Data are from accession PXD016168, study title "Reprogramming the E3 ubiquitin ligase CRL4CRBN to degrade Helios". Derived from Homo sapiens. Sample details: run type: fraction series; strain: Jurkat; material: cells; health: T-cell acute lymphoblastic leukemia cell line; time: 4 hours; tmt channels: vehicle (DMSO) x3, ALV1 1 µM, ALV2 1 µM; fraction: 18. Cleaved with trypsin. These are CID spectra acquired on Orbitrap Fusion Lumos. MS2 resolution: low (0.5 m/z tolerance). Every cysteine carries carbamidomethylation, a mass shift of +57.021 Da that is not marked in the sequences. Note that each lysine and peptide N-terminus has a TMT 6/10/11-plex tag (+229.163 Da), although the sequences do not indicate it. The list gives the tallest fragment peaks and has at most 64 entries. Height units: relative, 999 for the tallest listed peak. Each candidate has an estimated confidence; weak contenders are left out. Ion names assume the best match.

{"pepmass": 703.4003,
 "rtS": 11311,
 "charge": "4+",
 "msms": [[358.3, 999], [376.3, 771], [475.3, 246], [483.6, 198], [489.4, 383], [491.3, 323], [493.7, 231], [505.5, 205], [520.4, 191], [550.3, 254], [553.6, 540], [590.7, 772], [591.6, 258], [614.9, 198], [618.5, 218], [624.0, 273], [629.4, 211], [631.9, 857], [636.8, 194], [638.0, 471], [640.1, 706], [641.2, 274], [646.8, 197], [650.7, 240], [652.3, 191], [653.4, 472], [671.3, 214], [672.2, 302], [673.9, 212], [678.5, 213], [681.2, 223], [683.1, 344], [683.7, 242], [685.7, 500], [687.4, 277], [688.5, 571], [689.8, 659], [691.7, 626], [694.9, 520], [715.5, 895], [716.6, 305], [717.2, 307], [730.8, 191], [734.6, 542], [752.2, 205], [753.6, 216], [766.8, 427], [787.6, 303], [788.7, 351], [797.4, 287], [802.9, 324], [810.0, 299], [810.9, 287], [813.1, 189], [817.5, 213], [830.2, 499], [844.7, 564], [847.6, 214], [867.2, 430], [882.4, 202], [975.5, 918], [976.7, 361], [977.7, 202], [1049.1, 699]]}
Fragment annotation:
- 358.3: y1-H2O or y4++
- 975.5: b17++
- 715.5: y4
- 376.3: y1
- 689.8: b11++
- 766.8: y12++
- 489.4: y2
- 716.6: y4 isotope
- 797.4: b13++
- 618.5: y3
- 753.6: b12++ or b5
- 882.4: b15++
- 652.3: b4
Peptide call: GFFATLVDVVVQSLGDAFPELK (confidence 0.90)
PTMs: only the fixed ones; Chemical formula: C127[13C]8H210N26[15N]2O36; Explained intensity: 27%; Cleavages seen: 10 of 21; Protein match: Alanine--tRNA ligase, cytoplasmic (AARS1, P49588); Residues: 344-365; Neutral mass: 2809.572 Da; Order not shown by the fragments: G1-A4, T5-V10, Q12-S13, L14-G15, D16-A17